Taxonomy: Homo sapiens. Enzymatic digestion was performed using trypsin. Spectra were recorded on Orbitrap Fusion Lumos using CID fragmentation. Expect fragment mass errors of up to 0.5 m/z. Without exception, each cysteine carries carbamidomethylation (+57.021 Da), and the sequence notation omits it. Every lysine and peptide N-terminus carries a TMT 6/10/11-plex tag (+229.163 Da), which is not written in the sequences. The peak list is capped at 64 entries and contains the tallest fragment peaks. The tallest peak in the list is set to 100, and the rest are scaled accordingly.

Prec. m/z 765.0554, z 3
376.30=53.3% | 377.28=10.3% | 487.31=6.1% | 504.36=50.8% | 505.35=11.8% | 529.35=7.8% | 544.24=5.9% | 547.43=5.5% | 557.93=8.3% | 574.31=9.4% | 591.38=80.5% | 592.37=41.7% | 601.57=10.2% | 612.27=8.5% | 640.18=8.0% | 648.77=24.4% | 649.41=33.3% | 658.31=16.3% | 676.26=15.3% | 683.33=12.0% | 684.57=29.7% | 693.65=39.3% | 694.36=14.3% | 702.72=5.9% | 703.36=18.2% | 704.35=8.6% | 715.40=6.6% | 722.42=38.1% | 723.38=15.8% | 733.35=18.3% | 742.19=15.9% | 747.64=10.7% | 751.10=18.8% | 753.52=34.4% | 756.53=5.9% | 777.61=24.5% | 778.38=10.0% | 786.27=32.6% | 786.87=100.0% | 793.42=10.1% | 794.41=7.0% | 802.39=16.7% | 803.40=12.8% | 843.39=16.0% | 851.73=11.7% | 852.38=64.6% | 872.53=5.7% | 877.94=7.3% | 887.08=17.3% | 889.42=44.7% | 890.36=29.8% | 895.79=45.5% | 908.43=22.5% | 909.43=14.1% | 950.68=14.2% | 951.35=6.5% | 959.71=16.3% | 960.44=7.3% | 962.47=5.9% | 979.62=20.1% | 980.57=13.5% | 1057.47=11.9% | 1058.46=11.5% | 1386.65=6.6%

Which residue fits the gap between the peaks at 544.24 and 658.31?
The distance between the peaks is 114.07, which fits the residue mass of asparagine (N), 114.04.

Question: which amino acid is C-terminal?
K = lysine.

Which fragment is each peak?
y1 at 376.30, y1 iso1 at 377.28, y2-NH3 at 487.31, y2 at 504.36, y2 iso1 at 505.35, b9++ at 529.35, b3 at 544.24, b10++ at 557.93, y3-NH3 at 574.31, y3 at 591.38, y3 iso1 at 592.37, b11++ at 601.57, b4 at 658.31, b13-H2O++ at 684.57, b13++ at 693.65, y12++ at 703.36, b5 at 715.40, y4 at 722.42, y4 iso1 at 723.38, b14++ at 751.10, b15-H2O++ at 777.61, b15++ at 786.87, y5 at 793.42, b6 at 802.39, b16++ at 852.38, b7-NH3 at 872.53, b7 at 889.42, b7 iso1 at 890.36, b17++ at 895.79, y6 at 908.43, y6 iso1 at 909.43, b18-H2O++ at 950.68, b18++ or y18-NH3++ at 959.71, y7-NH3 at 962.47, y7 at 979.62, y7 iso1 at 980.57, b9 at 1057.47, y12-H2O at 1386.65

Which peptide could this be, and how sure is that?
- EANNGSSPAGSLADAMSQK: 0.99

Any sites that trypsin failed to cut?
None were missed.